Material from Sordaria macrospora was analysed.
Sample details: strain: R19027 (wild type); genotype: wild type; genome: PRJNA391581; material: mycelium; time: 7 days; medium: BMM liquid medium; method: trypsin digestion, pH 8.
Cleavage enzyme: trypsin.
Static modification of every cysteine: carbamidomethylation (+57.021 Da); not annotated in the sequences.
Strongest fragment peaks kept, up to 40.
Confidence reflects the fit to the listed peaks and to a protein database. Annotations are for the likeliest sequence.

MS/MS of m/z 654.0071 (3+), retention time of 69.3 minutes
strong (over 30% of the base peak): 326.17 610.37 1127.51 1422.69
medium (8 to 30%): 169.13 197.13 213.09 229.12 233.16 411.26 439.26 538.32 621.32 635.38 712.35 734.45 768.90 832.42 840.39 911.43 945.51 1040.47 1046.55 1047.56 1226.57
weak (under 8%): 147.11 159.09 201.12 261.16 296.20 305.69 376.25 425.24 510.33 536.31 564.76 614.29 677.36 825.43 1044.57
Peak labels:
y1	147.11
y3	376.25
y5	677.36
y6	840.39
y7	911.43
y8	1040.47
y9	1127.51
y10	1226.57
y12	1422.69
b2	197.13
b4	425.24
b5	538.32
b6	635.38
b7	734.45
a2	169.13
a5	510.33
internal DL-CO	201.12
internal PD	213.09
internal DL	229.12
internal PVV	296.20
internal PDL	326.17
internal PDLI	439.26
internal PDLIP	536.31
Imm-W	159.09
Interpretation: VPDLIPVVSEAM[Dioxidation]WDTKK, probability 85%
Precursor error: -1.4 ppm
Bonds covered: 12 of 16
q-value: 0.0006
Protein match: Elongation factor 3 (SMACR_03040, A0A8S8ZNZ7)
Protein's organism: Sordaria macrospora
Measured neutral mass: 1958.999 Da